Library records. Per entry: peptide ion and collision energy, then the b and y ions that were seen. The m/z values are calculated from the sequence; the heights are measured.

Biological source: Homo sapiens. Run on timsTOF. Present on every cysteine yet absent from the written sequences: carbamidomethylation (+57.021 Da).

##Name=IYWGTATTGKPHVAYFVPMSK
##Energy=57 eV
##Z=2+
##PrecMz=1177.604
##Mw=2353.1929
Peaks
277.155   100 "b_2" / 462.238   97 "y_4" / 463.234   70 "b_3" / 520.255   68 "b_4" / 561.307   82 "y_5"
621.303   47 "b_5" / 692.340   52 "b_6" / 708.375   39 "y_6" / 871.438   76 "y_7" / 894.436   39 "b_8"
942.475   74 "y_8" / 1041.544   45 "y_9" / 1079.552   43 "b_10" / 1176.605   63 "b_11" / 1178.603   95 "y_10"
1275.655   11 "y_11" / 1460.772   24 "y_13"
$$$$

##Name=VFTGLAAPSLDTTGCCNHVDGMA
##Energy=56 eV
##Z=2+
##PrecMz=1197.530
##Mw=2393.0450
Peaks
348.192   96 "b_3" / 518.297   95 "b_5" / 589.334   95 "b_6" / 629.271   55 "y_6" / 660.372   83 "b_7"
757.424   61 "b_8" / 903.345   100 "y_8" / 1221.445   27 "y_11" / 1437.519   27 "y_13"
$$$$

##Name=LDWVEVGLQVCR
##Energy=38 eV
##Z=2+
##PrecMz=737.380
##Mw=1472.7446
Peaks
415.198   25 "b_3" / 434.218   40 "y_3" / 514.266   27 "b_4" / 562.277   16 "y_4" / 643.309   21 "b_5"
675.361   23 "y_5" / 732.382   100 "y_6" / 742.377   20 "b_6" / 799.398   22 "b_7" / 831.451   42 "y_7"
960.493   71 "y_8" / 1059.562   21 "y_9" / 1245.641   6 "y_10"
$$$$

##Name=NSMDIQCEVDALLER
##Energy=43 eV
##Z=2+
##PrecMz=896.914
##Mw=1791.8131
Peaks
202.082   9 "b_2" / 304.162   22 "y_2" / 333.123   100 "b_3" / 417.246   44 "y_3" / 448.150   83 "b_4"
530.330   29 "y_4" / 561.234   28 "b_5" / 601.367   32 "y_5" / 689.292   17 "b_6" / 716.394   36 "y_6"
815.462   27 "y_7" / 849.323   60 "b_7" / 944.505   18 "y_8" / 1077.434   25 "b_9" / 1104.535   32 "y_9"
1232.594   22 "y_10" / 1345.678   17 "y_11" / 1460.705   18 "y_12"
$$$$

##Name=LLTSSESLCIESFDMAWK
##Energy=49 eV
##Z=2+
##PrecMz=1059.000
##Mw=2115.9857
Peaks
227.175   61 "b_2" / 535.270   62 "y_4" / 631.330   79 "b_6" / 718.362   32 "b_7" / 831.446   20 "b_8"
884.397   65 "y_7" / 1013.440   100 "y_8"
$$$$

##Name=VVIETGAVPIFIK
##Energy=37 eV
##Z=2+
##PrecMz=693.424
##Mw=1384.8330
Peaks
260.197   28 "y_2" / 312.228   30 "b_3" / 407.265   40 "y_3" / 520.349   10 "y_4" / 599.340   52 "b_6"
617.402   100 "y_5" / 670.377   28 "b_7" / 716.471   41 "y_6" / 787.508   39 "y_7" / 844.529   67 "y_8"
945.577   89 "y_9" / 1074.619   36 "y_10" / 1187.703   41 "y_11"
$$$$

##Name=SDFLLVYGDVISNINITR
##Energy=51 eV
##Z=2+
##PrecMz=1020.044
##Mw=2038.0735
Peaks
350.135   75 "b_3" / 463.219   100 "b_4" / 503.294   84 "y_4" / 576.303   81 "b_5" / 675.371   62 "b_6"
730.421   33 "y_6" / 817.453   59 "y_7" / 1201.654   45 "y_11" / 1689.953   34 "y_15"
$$$$

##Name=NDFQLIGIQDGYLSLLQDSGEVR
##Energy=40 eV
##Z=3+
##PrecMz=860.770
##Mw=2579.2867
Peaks
377.146   25 "b_3" / 403.230   29 "y_3" / 452.230   59 "y_8++" / 547.283   30 "y_5" / 552.288   37 "y_10++"
618.288   23 "b_5" / 662.310   20 "y_6" / 731.372   100 "b_6" / 788.394   23 "b_7" / 790.369   27 "y_7"
840.415   19 "y_15++" / 901.478   10 "b_8" / 903.453   53 "y_8" / 1016.537   43 "y_9" / 1103.569   5 "y_10"
1201.585   5 "b_11" / 1216.653   26 "y_11" / 1436.738   40 "y_13"
$$$$

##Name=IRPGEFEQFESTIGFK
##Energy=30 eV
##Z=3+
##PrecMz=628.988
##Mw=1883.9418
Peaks
270.192   24 "b_2" / 294.181   33 "y_2" / 350.692   17 "b_6++" / 351.203   39 "y_3" / 415.214   51 "b_7++"
424.267   25 "b_4" / 464.287   47 "y_4" / 479.243   38 "b_8++" / 528.772   4 "y_9++" / 552.777   26 "b_9++"
553.309   58 "b_5" / 565.334   25 "y_5" / 593.293   59 "y_10++" / 617.299   33 "b_10++" / 652.366   100 "y_6"
660.815   22 "b_11++" / 700.378   56 "b_6" / 781.409   97 "y_7" / 808.386   29 "y_14++" / 829.420   44 "b_7"
928.477   73 "y_8" / 957.479   42 "b_8" / 1056.536   28 "y_9" / 1104.547   18 "b_9" / 1185.579   20 "y_10"
1233.590   19 "b_10"
$$$$

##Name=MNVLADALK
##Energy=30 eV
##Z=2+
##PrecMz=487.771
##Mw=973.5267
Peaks
246.091   11 "b_2" / 260.197   5 "y_2" / 331.234   22 "y_3" / 345.159   9 "b_3" / 446.261   22 "y_4"
458.243   4 "b_4" / 517.298   77 "y_5" / 529.280   1 "b_5" / 630.382   100 "y_6" / 644.307   5 "b_6"
715.344   2 "b_7" / 729.451   49 "y_7" / 843.493   32 "y_8"
$$$$